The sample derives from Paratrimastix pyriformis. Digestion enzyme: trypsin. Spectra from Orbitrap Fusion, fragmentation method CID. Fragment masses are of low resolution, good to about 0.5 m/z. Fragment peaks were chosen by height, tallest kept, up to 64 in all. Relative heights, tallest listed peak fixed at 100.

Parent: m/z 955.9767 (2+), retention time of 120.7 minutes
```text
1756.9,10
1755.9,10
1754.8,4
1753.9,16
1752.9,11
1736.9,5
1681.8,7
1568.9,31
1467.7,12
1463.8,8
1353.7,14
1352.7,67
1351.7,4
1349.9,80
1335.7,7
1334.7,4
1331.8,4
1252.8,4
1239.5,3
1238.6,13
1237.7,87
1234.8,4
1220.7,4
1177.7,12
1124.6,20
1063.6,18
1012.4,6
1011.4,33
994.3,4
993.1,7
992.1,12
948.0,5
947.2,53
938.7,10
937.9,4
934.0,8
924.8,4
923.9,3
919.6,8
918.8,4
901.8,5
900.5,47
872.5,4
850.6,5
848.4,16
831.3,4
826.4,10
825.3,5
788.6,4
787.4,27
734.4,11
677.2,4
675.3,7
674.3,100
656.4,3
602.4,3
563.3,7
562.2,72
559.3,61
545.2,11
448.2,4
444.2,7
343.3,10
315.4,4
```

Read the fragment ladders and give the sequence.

The precursor m/z of 955.9767 at charge 2+ translates to a neutral mass of 1909.939 Da.

Take water plus a proton (19.018) as the start and read the y series from the C-terminus:
y? 448.2: +429.2 = a gap of unknown composition
y? 562.2: +114.0 = N
y? 734.4: +172.2 = a gap that could be A + T, or D + G
y? 848.4: +114.0 = N
y? 1011.4: +163.0 = Y
y? 1124.6: +113.2 = L/I
y? 1237.7: +113.1 = L/I
y? 1352.7: +115.0 = D
y? 1467.7: +115.0 = D
y? 1568.9: +101.2 = T
Final y -> MH+: 342.0 = L/I with the terminal +229.16

Beginning at a proton (1.007), read the b ions from the N-terminus:
b1 343.3: +342.3 = L/I with the terminal +229.16
b2 444.2: +100.9 = T
b3 559.3: +115.1 = D
b4 674.3: +115.0 = D
b5 787.4: +113.1 = L/I
b6 900.5: +113.1 = L/I
b7 1063.6: +163.1 = Y
b8 1177.7: +114.1 = N
b9 1234.8: +57.1 = G
b10 1349.9: +115.1 = D
b11 1463.8: +113.9 = N
b13 1736.9: +273.1 = a gap that could be C(+57.02) + L/I, or S + W
What is left from the last b ion to MH+ less water: 156.0 = R

That gives [+229.1629]-LTDDLLYNGDN[273.1 Da]R; these steps do not settle the rest. L stands for leucine or isoleucine, which have the same mass.

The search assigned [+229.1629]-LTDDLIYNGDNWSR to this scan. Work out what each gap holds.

273.1: WS, 273.111 by calculation
Calculated mass 1909.937 Da; observed 1909.939 Da.

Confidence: 0.99
What each peak is: 448.2 (y3 +WSR); 562.2 (y4 +N); 734.4 (y6 +GD); 848.4 (y7 +N); 1011.4 (y8 +Y); 1124.6 (y9 +I); 1237.7 (y10 +L); 1352.7 (y11 +D); 1467.7 (y12 +D); 1568.9 (y13 +T); 343.3 (b1 +[+229.1629]-L); 444.2 (b2 +T); 559.3 (b3 +D); 674.3 (b4 +D); 787.4 (b5 +L); 900.5 (b6 +I); 1063.6 (b7 +Y); 1177.7 (b8 +N); 1234.8 (b9 +G); 1349.9 (b10 +D); 1463.8 (b11 +N); 1736.9 (b13 +WS); 545.2 (y4-17); 1220.7 (y10-17); 1334.7 (y11-18); 1335.7 (y11-17); 656.4 (b4-18); 1331.8 (b10-18); 315.4 (a1); 872.5 (a6); 947.2 (precursor-18^2); 563.3 (y4+i); 675.3 (b4+i); 788.6 (b5+i); 1012.4 (y8+i); 1238.6 (y10+i); 1353.7 (y11+i)